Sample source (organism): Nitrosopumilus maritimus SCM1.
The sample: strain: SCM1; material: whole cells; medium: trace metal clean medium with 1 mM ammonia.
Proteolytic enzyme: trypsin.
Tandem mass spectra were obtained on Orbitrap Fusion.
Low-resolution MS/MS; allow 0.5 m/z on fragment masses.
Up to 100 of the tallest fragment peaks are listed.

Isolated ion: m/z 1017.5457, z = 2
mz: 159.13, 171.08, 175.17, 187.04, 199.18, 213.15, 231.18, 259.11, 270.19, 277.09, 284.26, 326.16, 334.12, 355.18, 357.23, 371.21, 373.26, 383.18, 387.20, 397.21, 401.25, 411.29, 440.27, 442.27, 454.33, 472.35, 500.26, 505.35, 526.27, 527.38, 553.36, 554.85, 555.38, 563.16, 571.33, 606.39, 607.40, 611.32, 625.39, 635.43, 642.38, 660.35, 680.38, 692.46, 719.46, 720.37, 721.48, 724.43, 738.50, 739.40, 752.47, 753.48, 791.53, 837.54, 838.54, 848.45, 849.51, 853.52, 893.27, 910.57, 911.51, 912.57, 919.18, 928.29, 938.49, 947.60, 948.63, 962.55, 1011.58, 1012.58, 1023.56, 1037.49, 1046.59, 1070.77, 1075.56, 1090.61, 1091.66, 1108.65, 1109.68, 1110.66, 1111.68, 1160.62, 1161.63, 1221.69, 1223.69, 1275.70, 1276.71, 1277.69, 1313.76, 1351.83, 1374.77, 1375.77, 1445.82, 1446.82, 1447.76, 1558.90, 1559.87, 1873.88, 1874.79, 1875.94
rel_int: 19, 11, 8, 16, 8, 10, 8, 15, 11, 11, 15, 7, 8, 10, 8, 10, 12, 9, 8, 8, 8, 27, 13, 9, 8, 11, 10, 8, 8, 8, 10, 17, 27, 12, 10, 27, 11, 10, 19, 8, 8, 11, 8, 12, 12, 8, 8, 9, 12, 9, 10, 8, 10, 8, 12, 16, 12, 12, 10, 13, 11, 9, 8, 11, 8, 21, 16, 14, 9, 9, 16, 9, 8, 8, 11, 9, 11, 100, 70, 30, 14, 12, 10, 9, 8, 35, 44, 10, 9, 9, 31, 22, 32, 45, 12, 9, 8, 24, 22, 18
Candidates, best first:
1. STVSTLAVDNVVEITGGPFK - firm
Modifications: none | Formula: C90H148N22O31 | Bonds covered: 11 of 19 | Protein match: Transcription elongation factor Spt5 (spt5, A9A583) | Protein's organism: Nitrosopumilus maritimus
Identified fragments: 171.08: b2-H2O; 270.19: b3-H2O; 357.23: b4-H2O; 373.26: y3-H2O; 505.35: y5; 571.33: b6-H2O; 606.39: y6; 607.40: y6 isotope; 642.38: b7-H2O; 660.35: b7; 719.46: y7; 848.45: y8; 947.60: y9; 948.63: y9 isotope; 1046.59: y10; 1160.62: y11; 1161.63: y11 isotope; 1275.70: y12; 1374.77: y13; 1375.77: y13 isotope; 1445.82: y14; 1558.90: y15; 1559.87: y15 isotope